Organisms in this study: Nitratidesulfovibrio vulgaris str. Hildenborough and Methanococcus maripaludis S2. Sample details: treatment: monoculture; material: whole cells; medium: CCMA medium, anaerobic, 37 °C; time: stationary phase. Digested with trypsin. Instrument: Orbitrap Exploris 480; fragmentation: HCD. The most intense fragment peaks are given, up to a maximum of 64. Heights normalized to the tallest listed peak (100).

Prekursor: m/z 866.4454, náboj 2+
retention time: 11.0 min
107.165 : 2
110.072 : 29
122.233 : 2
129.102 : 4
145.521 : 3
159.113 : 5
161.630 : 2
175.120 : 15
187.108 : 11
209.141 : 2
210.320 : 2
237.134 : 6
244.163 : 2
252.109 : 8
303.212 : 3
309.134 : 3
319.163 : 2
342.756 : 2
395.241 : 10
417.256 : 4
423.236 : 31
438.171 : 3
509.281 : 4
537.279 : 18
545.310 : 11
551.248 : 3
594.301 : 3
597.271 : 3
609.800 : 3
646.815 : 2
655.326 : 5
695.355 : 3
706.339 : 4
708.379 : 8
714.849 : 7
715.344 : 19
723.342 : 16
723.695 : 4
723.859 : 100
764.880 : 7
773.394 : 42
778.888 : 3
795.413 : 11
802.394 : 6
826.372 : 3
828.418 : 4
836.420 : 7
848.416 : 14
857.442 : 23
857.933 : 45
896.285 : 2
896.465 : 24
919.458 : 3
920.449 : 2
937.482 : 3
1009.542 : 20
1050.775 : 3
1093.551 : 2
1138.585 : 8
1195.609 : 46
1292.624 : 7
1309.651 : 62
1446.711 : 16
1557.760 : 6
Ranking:
- SVVHNGEITSYGANKR, probability 99%
Formula: C73H118N24O25; Precursor error: +3.6 ppm; Share of listed intensity explained: 88%; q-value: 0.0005; Source protein: Glutamate synthase large subunit archaeal subunit 1 (MMP0080, Q6M138); Location: 193-208; Species: Methanococcus maripaludis
Ions assigned: 175.120 y_1; 303.212 y_2; 417.256 y_3; 708.379 y_6; 795.413 y_7; 896.465 y_8; 1009.542 y_9; 1138.585 y_10; 1195.609 y_11; 1309.651 y_12; 655.326 y_12++; 1446.711 y_13; 723.859 y_13++; 773.394 y_14++; 187.108 b_2; 423.236 b_4; 537.279 b_5; 594.301 b_6; 723.342 b_7; 836.420 b_8; 937.482 b_9; 715.344 b_14++; 1557.760 b_15; 1292.624 y_12-NH3; 646.815 y_12-NH3++; 714.849 y_13-H2O++; 764.880 y_14-NH3++; 919.458 b_9-H2O; 920.449 b_9-NH3; 706.339 b_14-H2O++; 159.113 a_2; 395.241 a_4; 509.281 a_5; 857.442 prec-H2O++; 857.933 prec-NH3++; 209.141 VH-CO internal; 237.134 VH internal; 252.109 HN internal; 438.171 HNGE internal; 110.072 immonium H